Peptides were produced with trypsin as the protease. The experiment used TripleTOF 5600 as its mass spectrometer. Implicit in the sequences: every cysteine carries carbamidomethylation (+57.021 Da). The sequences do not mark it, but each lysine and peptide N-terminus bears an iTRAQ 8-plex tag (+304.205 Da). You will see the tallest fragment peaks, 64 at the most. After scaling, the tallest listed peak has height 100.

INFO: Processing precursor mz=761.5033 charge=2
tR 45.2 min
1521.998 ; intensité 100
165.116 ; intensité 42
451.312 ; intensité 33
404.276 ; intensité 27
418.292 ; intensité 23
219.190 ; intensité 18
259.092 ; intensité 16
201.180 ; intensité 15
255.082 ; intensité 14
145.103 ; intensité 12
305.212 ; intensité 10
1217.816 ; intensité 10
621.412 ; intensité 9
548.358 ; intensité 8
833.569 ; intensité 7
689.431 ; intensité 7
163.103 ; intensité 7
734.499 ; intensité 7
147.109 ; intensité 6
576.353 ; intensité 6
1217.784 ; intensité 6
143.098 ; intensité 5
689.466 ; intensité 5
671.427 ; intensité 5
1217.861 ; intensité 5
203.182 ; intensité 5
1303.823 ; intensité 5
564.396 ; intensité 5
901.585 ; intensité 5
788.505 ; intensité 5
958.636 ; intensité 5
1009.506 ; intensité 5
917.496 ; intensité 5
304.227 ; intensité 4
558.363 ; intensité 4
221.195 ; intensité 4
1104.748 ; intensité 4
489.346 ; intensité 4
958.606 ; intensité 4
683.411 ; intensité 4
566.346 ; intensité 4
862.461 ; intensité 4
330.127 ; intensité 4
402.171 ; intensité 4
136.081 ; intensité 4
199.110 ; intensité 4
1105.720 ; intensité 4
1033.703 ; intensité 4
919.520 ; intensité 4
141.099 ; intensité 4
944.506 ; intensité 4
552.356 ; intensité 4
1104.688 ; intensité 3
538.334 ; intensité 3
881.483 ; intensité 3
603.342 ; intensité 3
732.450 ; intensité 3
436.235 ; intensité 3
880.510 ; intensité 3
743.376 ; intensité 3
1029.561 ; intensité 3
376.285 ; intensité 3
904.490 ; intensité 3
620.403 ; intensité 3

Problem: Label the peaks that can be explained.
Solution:
  1521.998 parent
  451.312 y1
  418.292 b1
  621.412 y3
  548.358 a3
  833.569 y5
  689.431 b4
  734.499 y4
  576.353 b3
  671.427 b4-H2O
  564.396 y2
  901.585 b6
  788.505 b5
  958.636 b7
  558.363 b3-H2O
  1104.748 y8
  1033.703 y7

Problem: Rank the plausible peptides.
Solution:
1) LASIVLGIK (confident, 99%)

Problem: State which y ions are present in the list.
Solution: y1, y2, y3, y4, y5, y7 and y8.

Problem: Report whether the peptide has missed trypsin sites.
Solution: None.